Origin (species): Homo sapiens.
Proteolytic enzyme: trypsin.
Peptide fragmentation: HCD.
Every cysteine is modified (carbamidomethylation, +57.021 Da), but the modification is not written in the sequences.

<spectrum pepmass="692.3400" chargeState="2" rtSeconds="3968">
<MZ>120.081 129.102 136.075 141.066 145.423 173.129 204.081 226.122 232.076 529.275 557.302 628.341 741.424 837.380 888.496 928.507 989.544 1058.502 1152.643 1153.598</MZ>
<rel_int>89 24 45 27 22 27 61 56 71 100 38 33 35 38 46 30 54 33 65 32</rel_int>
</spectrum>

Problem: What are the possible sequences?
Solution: CAYTFLVPEQR
Conf.: 99%

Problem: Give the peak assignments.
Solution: 529.275 is y(4) | 120.081 is Imm-F | 232.076 is b(2) | 204.081 is a(2) | 989.544 is y(8) | 888.496 is y(7) | 136.075 is Imm-Y | 741.424 is y(6) | 628.341 is y(5)

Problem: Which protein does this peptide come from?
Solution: Angiopoietin-related protein 1 (ANGPTL1, O95841), residues 49 to 59.